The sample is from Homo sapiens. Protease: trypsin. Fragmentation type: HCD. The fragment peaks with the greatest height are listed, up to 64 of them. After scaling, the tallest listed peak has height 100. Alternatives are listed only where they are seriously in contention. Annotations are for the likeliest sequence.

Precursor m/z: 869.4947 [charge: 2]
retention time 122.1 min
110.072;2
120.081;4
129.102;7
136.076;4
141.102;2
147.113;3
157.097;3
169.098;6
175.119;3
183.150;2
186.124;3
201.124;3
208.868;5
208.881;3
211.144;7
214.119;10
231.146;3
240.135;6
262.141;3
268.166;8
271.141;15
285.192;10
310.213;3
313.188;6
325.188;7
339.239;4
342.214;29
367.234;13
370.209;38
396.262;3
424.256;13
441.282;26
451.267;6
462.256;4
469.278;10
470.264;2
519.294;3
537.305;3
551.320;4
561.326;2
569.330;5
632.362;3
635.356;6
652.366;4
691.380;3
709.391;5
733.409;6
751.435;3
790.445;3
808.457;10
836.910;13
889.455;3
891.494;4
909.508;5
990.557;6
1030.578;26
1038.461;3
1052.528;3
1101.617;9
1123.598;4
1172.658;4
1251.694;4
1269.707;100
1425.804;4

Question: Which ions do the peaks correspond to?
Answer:
- y1, 147.113
- y2, 262.141
- y4, 462.256
- y5, 561.326
- y6, 632.362
- y7, 733.409
- y10, 1030.578
- y11, 1101.617
- y12, 1172.658
- y13, 1269.707
- y13++, 635.356
- y15, 1425.804
- b2, 157.097
- b3, 214.119
- b4, 313.188
- b5, 370.209
- b6, 469.278
- y13-H2O, 1251.694
- b6-H2O, 451.267
- a2, 129.102
- a3, 186.124
- a4, 285.192
- a5, 342.214
- a6, 441.282
- internal-PA-CO, 141.102
- internal-PA, 169.098
- internal-SI, 201.124
- internal-PAA, 240.135
- internal-VPA, 268.166
- internal-GGVG, 271.141
- internal-GVPA, 325.188
- internal-PSITA, 470.264
- internal-PAAPSI, 537.305
- internal-PSITAV, 569.330

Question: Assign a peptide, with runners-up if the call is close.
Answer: VGGVGVPAAPSITAVTVN(deam)K (0.99)

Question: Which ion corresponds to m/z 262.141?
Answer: At m/z 262.141: y2, corresponding to the last 2 residues (NK), charge 1+.

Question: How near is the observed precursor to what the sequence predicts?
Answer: Theory gives m/z 869.4909; the error is then +4.4 ppm.